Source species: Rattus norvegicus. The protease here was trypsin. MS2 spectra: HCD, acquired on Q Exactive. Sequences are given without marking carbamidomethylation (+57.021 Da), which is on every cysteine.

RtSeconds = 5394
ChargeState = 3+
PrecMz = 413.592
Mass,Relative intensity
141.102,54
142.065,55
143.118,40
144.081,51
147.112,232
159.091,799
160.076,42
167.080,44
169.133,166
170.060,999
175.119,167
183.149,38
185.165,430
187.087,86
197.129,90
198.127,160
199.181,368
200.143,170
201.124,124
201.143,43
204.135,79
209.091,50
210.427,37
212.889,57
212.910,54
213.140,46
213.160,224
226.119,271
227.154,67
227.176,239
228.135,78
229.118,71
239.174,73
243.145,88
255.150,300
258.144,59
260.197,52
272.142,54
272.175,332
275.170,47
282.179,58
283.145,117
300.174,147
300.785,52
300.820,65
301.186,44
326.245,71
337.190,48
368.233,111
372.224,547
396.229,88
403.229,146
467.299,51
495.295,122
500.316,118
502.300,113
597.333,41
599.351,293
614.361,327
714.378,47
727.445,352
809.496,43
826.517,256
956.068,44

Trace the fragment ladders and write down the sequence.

The precursor's neutral mass is 1237.754 Da, given m/z 413.592 and charge 3+.

The y ladder begins at 19.018 (water plus a proton) and is read from the C-terminus:
y1 147.112: +128.094 = K
y2 275.170: +128.058 = Q
y3 372.224: +97.054 = P
y4 500.316: +128.092 = K
y5 614.361: +114.045 = N
y6 727.445: +113.084 = L/I
y7 826.517: +99.072 = V
How far from the last y ion to MH+? 412.24 = an open gap

Together the steps give <gap 412.24>VLNKPQK, with each open stretch written as its mass. Leu and Ile weigh the same, so both are written L.

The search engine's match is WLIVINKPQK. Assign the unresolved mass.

412.24 Da is WLI, whose residues add up to 412.247.
Calculated mass 1237.755 Da; observed 1237.754 Da.

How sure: 99%
Annotation: y1 (147.112) | immonium W (159.091) | y2-17 (258.144) | a2 (272.175) | y2 (275.170) | b2 (300.174) | internal LIV (326.245) | y3 (372.224) | y4 (500.316) | y5-17 (597.333) | y5 (614.361) | y6 (727.445) | y7-17 (809.496) | y7 (826.517)